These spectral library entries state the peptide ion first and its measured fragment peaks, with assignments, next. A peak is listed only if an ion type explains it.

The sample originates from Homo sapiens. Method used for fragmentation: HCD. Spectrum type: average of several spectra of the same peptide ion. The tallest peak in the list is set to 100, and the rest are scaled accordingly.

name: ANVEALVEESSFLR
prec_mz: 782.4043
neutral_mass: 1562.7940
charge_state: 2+
169.060: 5 [b2-NH3]
175.118: 9 [y1]
186.087: 32 [b2]
186.123: 2 [int(NV-CO)]
201.122: 2 [int(VE-CO)]
214.118: 2 [int(NV)]
229.117: 6 [int(VE)]
285.155: 13 [b3]
288.202: 7 [y2]
300.155: 8 [int(VEA)]
314.170: 3 [int(EAL)]
343.160: 2 [int(NVE)]
386.202: 2 [a4]
397.171: 6 [b4-NH3]
413.239: 3 [int(VEAL)]
414.198: 10 [b4]
435.270: 4 [y3]
457.240: 3 [a5]
467.224: 2 [b5-H2O]
468.208: 9 [b5-NH3]
485.234: 11 [b5]
522.302: 9 [y4]
570.324: 3 [a6]
580.309: 2 [b6-H2O]
581.293: 8 [b6-NH3]
598.318: 11 [b6]
609.334: 20 [y5]
680.360: 3 [b7-NH3]
697.386: 3 [b7]
720.366: 2 [y6-H2O]
738.377: 31 [y6]
849.409: 7 [y7-H2O]
867.419: 87 [y7]
948.483: 4 [y8-H2O]
966.487: 100 [y8]
1061.562: 3 [y9-H2O]
1079.572: 66 [y9]
1132.597: 2 [y10-H2O]
1150.608: 64 [y10]
1261.642: 6 [y11-H2O]
1279.651: 49 [y11]
1378.718: 8 [y12]
END
Conf.: very strong, 99%

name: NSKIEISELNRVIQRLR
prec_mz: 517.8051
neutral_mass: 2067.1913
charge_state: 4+
174.087: 24 [a2]
175.118: 28 [y1]
198.123: 10 [int(SK-H2O)]
202.082: 11 [b2]
215.138: 65 [int(IE-CO)]
216.133: 23 [int(SK)]
243.133: 35 [int(IE)]
313.150: 10 [b3-NH3]
389.917: 22 [y9+++]
467.538: 9 [y15++++]
489.295: 15 [y16++++]
513.549: 26 [p-NH3++++]
513.799: 10 [p-NH3++++ isotope]
542.651: 100 [y13+++]
575.862: 19 [y9-NH3++]
580.346: 97 [y14+++]
584.374: 9 [y9++]
623.043: 24 [y15+++]
640.381: 12 [y10-NH3++]
652.058: 12 [y16+++]
692.411: 57 [y11++]
804.960: 36 [y13-NH3++]
813.472: 74 [y13++]
861.509: 10 [y14-NH3++]
870.019: 15 [y14++]
END
Conf.: very strong, 99%

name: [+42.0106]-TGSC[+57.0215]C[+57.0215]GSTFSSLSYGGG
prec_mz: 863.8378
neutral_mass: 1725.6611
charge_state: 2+
115.050: 28 [y2-H2O]
120.081: 12 [Imm-F]
133.043: 27 [Imm-C(cam)]
133.061: 14 [y2]
136.076: 100 [Imm-Y]
144.066: 10 [b1]
173.128: 8 [int(SL-CO)]
183.076: 19 [b2-H2O]
190.082: 41 [y3]
201.123: 7 [int(SL)]
221.092: 35 [int(YG)]
223.108: 50 [int(SY-CO)]
230.059: 5 [int(SC[+57.0215]-H2O)]
248.070: 6 [int(SC[+57.0215])]
251.103: 30 [int(SY)]
260.124: 17 [a3]
270.108: 19 [b3-H2O]
278.113: 9 [int(YGG)]
287.081: 14 [int(GSC[+57.0215]-H2O)]
288.119: 28 [b3]
305.091: 8 [int(GSC[+57.0215])]
308.124: 17 [int(SYG)]
321.069: 8 [int(C[+57.0215]C[+57.0215])]
353.146: 34 [y4]
365.147: 6 [int(SYGG)]
378.089: 5 [int(C[+57.0215]C[+57.0215]G)]
430.139: 29 [b4-H2O]
440.177: 18 [y5]
448.150: 17 [b4]
465.122: 8 [int(GSC[+57.0215]C[+57.0215])]
608.180: 11 [b5]
647.190: 9 [b6-H2O]
665.202: 24 [b6]
734.223: 11 [b7-H2O]
752.234: 10 [b7]
835.271: 17 [b8-H2O]
982.341: 18 [b9-H2O]
END
Conf.: very strong, 99%

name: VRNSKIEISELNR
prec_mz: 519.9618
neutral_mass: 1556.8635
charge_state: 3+
120.081: 37 [b2-NH3++]
158.092: 9 [y1-NH3]
175.119: 55 [y1]
272.134: 11 [y2-NH3]
289.161: 12 [y2]
357.177: 11 [int(ELN)]
402.245: 51 [y3]
513.277: 5 [y4-H2O]
531.287: 30 [y4]
551.318: 12 [y9++]
618.319: 100 [y5]
731.403: 37 [y6]
842.436: 8 [y7-H2O]
860.445: 62 [y7]
973.529: 56 [y8]
1101.626: 21 [y9]
END
Conf.: very strong, 99%